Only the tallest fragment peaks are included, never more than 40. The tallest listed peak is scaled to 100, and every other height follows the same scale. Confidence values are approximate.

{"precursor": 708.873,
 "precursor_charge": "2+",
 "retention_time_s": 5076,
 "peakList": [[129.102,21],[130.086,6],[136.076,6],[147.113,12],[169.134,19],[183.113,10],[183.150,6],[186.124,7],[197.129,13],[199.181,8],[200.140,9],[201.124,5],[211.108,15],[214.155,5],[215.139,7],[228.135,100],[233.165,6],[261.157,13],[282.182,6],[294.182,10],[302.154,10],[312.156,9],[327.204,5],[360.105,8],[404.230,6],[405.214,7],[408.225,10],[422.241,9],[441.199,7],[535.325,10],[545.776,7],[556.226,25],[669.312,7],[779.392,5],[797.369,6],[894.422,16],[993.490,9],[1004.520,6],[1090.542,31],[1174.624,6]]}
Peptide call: INVPVDEDIQFK 0.99
Elemental formula: C64H101N15O21 | Calculated monoisotopic mass: 1415.7296 Da | Matched intensity: 76% | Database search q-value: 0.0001 | Order not fixed by the main ion series: I1-N2, E7-D8
Fragment annotation: y1 (147.113) | y2 (294.182) | y3 (422.241) | y4 (535.325) | y6 (779.392) | y7 (894.422) | y8 (993.490) | y9 (1090.542) | y9++ (545.776) | b2 (228.135) | b3 (327.204) | y1-H2O (129.102) | y1-NH3 (130.086) | y3-H2O (404.230) | y3-NH3 (405.214) | b2-NH3 (211.108) | a2 (200.140) | int VP-CO (169.134) | int VP (197.129) | int PVD (312.156) | int DED (360.105) | int PVDE (441.199) | int PVDED (556.226) | int PVDEDI (669.312)

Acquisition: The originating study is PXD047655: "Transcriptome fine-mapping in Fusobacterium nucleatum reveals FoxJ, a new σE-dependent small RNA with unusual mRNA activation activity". The analysed material came from Fusobacterium nucleatum subsp. nucleatum ATCC 23726. The enzyme used for digestion was trypsin. The measurements used Orbitrap Fusion as the mass spectrometer and HCD for fragmentation.